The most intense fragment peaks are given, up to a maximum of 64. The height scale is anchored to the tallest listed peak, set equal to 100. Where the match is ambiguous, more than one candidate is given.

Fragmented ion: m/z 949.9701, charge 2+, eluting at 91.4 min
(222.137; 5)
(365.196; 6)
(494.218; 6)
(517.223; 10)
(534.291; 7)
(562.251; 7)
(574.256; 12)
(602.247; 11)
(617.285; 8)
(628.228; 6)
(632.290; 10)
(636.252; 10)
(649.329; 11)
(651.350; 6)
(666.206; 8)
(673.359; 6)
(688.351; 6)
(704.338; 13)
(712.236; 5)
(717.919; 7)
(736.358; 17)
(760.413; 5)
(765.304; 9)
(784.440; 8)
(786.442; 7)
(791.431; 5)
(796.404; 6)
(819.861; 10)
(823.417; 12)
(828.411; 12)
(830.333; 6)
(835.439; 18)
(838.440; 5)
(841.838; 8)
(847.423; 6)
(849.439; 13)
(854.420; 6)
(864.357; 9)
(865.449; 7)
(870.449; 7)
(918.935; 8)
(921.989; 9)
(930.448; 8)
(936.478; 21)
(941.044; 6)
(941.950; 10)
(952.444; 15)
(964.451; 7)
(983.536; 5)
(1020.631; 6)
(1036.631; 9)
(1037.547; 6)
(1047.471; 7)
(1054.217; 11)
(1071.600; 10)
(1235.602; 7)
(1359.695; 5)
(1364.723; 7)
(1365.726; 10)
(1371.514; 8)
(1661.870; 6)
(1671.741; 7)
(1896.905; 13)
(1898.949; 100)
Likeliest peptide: DQGSFTEVVSISNLGM(+15.99)AK 90%
Modified residues: oxidation on M16 | Formula: C80H131N21O30S | Monoisotopic mass: 1897.9091 Da | Matched intensity: 20% | Bond coverage: 9 of 17 | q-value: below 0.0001 | From protein: Cation-independent mannose-6-phosphate receptor (IGF2R, P11717) | Location: 837-854
Peak labels:
(222.137; 5) "?"
(365.196; 6) "?"
(494.218; 6) "?"
(517.223; 10) "?"
(534.291; 7) "?"
(562.251; 7) "?"
(574.256; 12) "?"
(602.247; 11) "?"
(617.285; 8) "?"
(628.228; 6) "?"
(632.290; 10) "y6-NH3+"
(636.252; 10) "b6+"
(649.329; 11) "y6+"
(651.350; 6) "?"
(666.206; 8) "?"
(673.359; 6) "?"
(688.351; 6) "?"
(704.338; 13) "?"
(712.236; 5) "?"
(717.919; 7) "?"
(736.358; 17) "y7+"
(760.413; 5) "?"
(765.304; 9) "b7+"
(784.440; 8) "?"
(786.442; 7) "?"
(791.431; 5) "?"
(796.404; 6) "?"
(819.861; 10) "?"
(823.417; 12) "?"
(828.411; 12) "y16++"
(830.333; 6) "?"
(835.439; 18) "?"
(838.440; 5) "?"
(841.838; 8) "?"
(847.423; 6) "?"
(849.439; 13) "y8+"
(854.420; 6) "?"
(864.357; 9) "b8+"
(865.449; 7) "?"
(870.449; 7) "?"
(918.935; 8) "?"
(921.989; 9) "?"
(930.448; 8) "?"
(936.478; 21) "y9+"
(941.044; 6) "?"
(941.950; 10) "?"
(952.444; 15) "?"
(964.451; 7) "?"
(983.536; 5) "?"
(1020.631; 6) "?"
(1036.631; 9) "?"
(1037.547; 6) "?"
(1047.471; 7) "?"
(1054.217; 11) "?"
(1071.600; 10) "?"
(1235.602; 7) "?"
(1359.695; 5) "?"
(1364.723; 7) "y13+"
(1365.726; 10) "y13+ isotope"
(1371.514; 8) "?"
(1661.870; 6) "?"
(1671.741; 7) "?"
(1896.905; 13) "?"
(1898.949; 100) "?"

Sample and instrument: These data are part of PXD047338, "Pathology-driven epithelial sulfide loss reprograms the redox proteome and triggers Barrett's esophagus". The sample originates from Homo sapiens. Sample conditions: material: esophageal biopsy. Digest: trypsin. Instrument used: timsTOF Pro 2.